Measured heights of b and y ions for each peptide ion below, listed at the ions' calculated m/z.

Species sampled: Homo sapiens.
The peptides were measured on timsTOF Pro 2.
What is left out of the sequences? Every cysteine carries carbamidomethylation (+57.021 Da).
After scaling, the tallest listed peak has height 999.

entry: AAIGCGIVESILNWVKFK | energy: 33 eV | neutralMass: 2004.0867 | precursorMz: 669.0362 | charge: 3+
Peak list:
294.181 | 443 "y2+"
313.187 | 98 "b4+"
422.276 | 204 "y3+"
467.779 | 701 "y7++"
521.345 | 313 "y4+"
643.323 | 357 "b7+"
681.893 | 419 "y11++"
707.424 | 196 "y5+"
738.435 | 435 "y12++"
742.392 | 274 "b8+"
766.945 | 376 "y13++"
821.467 | 333 "y6+"
846.961 | 681 "y14++"
871.434 | 251 "b9+"
875.471 | 999 "y15++"
932.013 | 713 "y16++"
934.551 | 196 "y7+"
958.466 | 231 "b10+"
1047.635 | 247 "y8+"
1071.550 | 78 "b11+"
1134.667 | 219 "y9+"
1263.710 | 270 "y10+"
1362.778 | 39 "y11+"
1532.884 | 239 "y13+"

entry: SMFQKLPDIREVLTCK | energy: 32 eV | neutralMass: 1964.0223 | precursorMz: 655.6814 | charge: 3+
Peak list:
307.143 | 156 "y2+"
366.148 | 154 "b3+"
509.789 | 999 "y8++"
567.303 | 347 "y9++"
608.829 | 373 "b10++"
615.829 | 321 "y10++"
672.371 | 377 "y11++"
735.386 | 389 "b6+"
736.419 | 291 "y12++"
749.386 | 175 "y6+"
779.427 | 328 "b13++"
800.448 | 205 "y13++"
832.439 | 149 "b7+"
873.982 | 221 "y14++"
905.487 | 177 "y7+"
947.466 | 221 "b8+"
1018.571 | 196 "y8+"
1230.651 | 35 "y10+"

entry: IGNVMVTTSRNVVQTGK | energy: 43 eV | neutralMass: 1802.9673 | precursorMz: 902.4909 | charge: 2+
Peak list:
285.156 | 482 "b3+"
384.224 | 370 "b4+"
433.241 | 406 "y4+"
515.265 | 397 "b5+"
614.333 | 606 "b6+"
631.377 | 317 "y6+"
901.521 | 999 "y8+"
903.460 | 490 "b9+"
988.553 | 620 "y9+"
1190.649 | 326 "y11+"
1272.673 | 277 "b12+"
1289.717 | 388 "y12+"

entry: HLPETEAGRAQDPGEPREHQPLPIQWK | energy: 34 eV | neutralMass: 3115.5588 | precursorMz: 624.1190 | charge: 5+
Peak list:
251.150 | 935 "b2+"
333.192 | 500 "y2+"
336.197 | 956 "y5++"
441.266 | 450 "y7++"
461.251 | 507 "y3+"
477.246 | 278 "b4+"
505.295 | 849 "y8++"
574.335 | 863 "y4+"
671.388 | 321 "y5+"
881.524 | 400 "y7+"
906.481 | 999 "y15++"
921.448 | 528 "b17++"
985.969 | 757 "b18++"
1009.583 | 342 "y8+"

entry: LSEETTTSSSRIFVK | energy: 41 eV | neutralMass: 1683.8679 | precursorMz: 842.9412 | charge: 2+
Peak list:
459.209 | 999 "b4+"
749.467 | 270 "y6+"
836.499 | 494 "y7+"
849.384 | 561 "b8+"
923.531 | 999 "y8+"
1024.579 | 415 "y9+"
1179.549 | 797 "b11+"
1226.674 | 281 "y11+"
1439.701 | 247 "b13+"

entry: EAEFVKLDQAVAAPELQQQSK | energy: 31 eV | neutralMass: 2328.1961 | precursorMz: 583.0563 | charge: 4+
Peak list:
479.254 | 431 "y8++"
514.772 | 659 "y9++"
550.291 | 999 "y10++"
566.288 | 936 "b10++"
599.825 | 863 "y11++"
615.822 | 527 "b11++"
618.321 | 263 "y5+"
651.340 | 627 "b12++"
686.859 | 300 "b13++"
704.361 | 599 "b6+"
756.886 | 204 "y14++"
799.907 | 486 "b15++"
856.449 | 286 "b16++"
860.447 | 350 "y7+"
877.476 | 336 "y16++"
920.478 | 313 "b17++"
957.500 | 336 "y8+"
1028.537 | 232 "y9+"
1048.537 | 286 "b19++"
1099.574 | 223 "y10+"
1100.584 | 232 "y20++"
1131.568 | 272 "b10+"
1198.643 | 195 "y11+"
1301.674 | 281 "b12+"

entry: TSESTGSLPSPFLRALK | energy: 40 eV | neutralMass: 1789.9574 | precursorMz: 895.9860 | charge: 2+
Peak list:
331.234 | 677 "y3+"
506.209 | 429 "b5+"
563.231 | 174 "b6+"
763.347 | 892 "b8+"
844.540 | 436 "y7+"
931.572 | 623 "y8+"
1028.625 | 845 "y9+"
1141.709 | 999 "y10+"
1228.741 | 168 "y11+"
1304.637 | 469 "b13+"
1386.810 | 282 "y13+"
1460.738 | 295 "b14+"
1531.775 | 322 "b15+"

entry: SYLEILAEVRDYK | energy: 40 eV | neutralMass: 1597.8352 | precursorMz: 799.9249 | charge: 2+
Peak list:
251.103 | 833 "b2+"
310.176 | 555 "y2+"
364.187 | 753 "b3+"
425.203 | 658 "y3+"
493.229 | 999 "b4+"
581.304 | 729 "y4+"
606.313 | 595 "b5+"
680.373 | 761 "y5+"
719.397 | 872 "b6+"
790.435 | 317 "b7+"
809.415 | 404 "y6+"
880.452 | 936 "y7+"
919.477 | 452 "b8+"
993.536 | 714 "y8+"
1106.620 | 452 "y9+"
1235.663 | 785 "y10+"
1289.674 | 198 "b11+"
1348.747 | 595 "y11+"

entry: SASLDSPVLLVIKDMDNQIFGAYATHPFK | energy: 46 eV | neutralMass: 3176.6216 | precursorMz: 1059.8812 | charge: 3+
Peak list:
246.108 | 580 "b3+"
496.253 | 529 "y9++"
561.251 | 566 "b6+"
658.304 | 470 "b7+"
747.380 | 852 "y13++"
757.373 | 646 "b8+"
863.441 | 162 "y7+"
870.414 | 683 "y15++"
899.966 | 999 "b17++"
934.478 | 478 "y8+"
963.996 | 786 "b18++"
983.541 | 492 "b10+"
991.500 | 367 "y9+"
1048.517 | 419 "y18++"
1082.609 | 213 "b11+"
1138.568 | 367 "y10+"
1154.593 | 786 "y20++"
1251.652 | 455 "y11+"
1309.196 | 426 "y23++"
1352.712 | 397 "y24++"
1379.711 | 294 "y12+"
1394.205 | 661 "b26++"
1410.225 | 610 "y25++"
1466.767 | 955 "y26++"